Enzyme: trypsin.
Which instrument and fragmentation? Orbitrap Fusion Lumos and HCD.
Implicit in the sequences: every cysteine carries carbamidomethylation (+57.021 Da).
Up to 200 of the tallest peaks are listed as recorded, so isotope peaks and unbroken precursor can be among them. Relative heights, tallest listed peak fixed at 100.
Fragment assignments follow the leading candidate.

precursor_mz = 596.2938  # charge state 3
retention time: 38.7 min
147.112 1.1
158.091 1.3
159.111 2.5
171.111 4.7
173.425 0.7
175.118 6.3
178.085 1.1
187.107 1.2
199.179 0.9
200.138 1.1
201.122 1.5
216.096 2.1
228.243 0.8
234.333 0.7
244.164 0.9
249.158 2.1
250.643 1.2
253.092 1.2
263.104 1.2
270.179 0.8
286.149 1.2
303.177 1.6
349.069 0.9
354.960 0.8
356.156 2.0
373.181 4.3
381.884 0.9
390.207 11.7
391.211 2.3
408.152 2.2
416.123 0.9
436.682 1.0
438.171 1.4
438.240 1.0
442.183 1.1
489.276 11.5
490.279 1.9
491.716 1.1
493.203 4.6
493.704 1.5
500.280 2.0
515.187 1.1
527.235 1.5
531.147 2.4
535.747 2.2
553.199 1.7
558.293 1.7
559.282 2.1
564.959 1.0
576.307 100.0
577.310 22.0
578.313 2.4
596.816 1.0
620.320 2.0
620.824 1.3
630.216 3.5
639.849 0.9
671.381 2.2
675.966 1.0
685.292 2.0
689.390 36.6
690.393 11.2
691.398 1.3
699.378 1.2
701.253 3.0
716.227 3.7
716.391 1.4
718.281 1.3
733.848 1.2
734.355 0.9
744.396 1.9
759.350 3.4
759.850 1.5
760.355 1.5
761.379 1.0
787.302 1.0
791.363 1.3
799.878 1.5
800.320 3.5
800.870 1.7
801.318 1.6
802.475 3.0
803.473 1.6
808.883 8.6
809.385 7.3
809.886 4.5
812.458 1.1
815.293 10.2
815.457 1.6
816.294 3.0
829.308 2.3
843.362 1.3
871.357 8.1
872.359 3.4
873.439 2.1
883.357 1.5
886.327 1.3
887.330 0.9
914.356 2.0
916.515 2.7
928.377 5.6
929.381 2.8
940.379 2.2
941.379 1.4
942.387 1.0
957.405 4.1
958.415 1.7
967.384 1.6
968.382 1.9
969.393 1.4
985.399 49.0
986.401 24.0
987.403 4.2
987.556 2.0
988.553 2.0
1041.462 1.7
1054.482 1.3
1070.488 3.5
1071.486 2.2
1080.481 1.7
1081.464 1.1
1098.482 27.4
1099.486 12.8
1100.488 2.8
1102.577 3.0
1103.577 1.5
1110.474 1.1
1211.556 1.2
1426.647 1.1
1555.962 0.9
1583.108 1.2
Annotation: 175.118 is y1, 303.177 is y2, 390.207 is y3, 489.276 is y4, 576.307 is y5, 689.390 is y6, 802.475 is y7, 916.515 is y8, 987.556 is y9, 1102.577 is y10, 620.320 is y11²⁺, 759.350 is y13²⁺, 808.883 is y14²⁺, 171.111 is b2, 270.179 is b3, 685.292 is b6, 800.320 is b7, 871.357 is b8, 985.399 is b9, 493.203 is b9²⁺, 1098.482 is b10, 1211.556 is b11, 158.091 is y1-NH3, 286.149 is y2-NH3, 373.181 is y3-NH3, 558.293 is y5-H2O, 559.282 is y5-NH3, 671.381 is y6-H2O, 799.878 is y14-H2O²⁺, 967.384 is b9-H2O, 1080.481 is b10-H2O, 1081.464 is b10-NH3, 733.848 is b14-H2O²⁺, 843.362 is a8, 957.405 is a9, 1070.488 is a10, 159.111 is int SV-CO, 187.107 is int SV, 201.122 is int IS, 216.096 is int SQ, 253.092 is int DH, 263.104 is int VM(+31.99), 416.123 is int M(+31.99)DH, 438.171 is int HDAN, 515.187 is int VM(+31.99)DH, 531.147 is int M(+31.99)DHD, 391.211 is y3 iso1, 490.279 is y4 iso1, 493.704 is b9²⁺ iso1, 577.310 is y5 iso1, 578.313 is y5 iso2, 620.824 is y11²⁺ iso1, 690.393 is y6 iso1, 691.398 is y6 iso2, 734.355 is b14-H2O²⁺ iso1, 759.850 is y13²⁺ iso1, 760.355 is y13²⁺ iso2, 801.318 is b7 iso1, 803.473 is y7 iso1, 809.385 is y14²⁺ iso1, 809.886 is y14²⁺ iso2, 872.359 is b8 iso1, 958.415 is a9 iso1, 968.382 is b9-H2O iso1, 969.393 is b9-H2O iso2, 986.401 is b9 iso1, 987.403 is b9 iso2, 988.553 is y9 iso1, 1071.486 is a10 iso1, 1099.486 is b10 iso1, 1100.488 is b10 iso2, 1103.577 is y10 iso1
Assignment: AVVM(+31.99)DHDANIISVSQR, high
PTMs: dioxidation on M4; Calculated monoisotopic mass: 1785.8679 Da; Error: -4.7 ppm; Share of listed intensity explained: 82%; Cleavages seen: 13 of 15; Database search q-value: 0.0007; Neutral mass: 1785.860 Da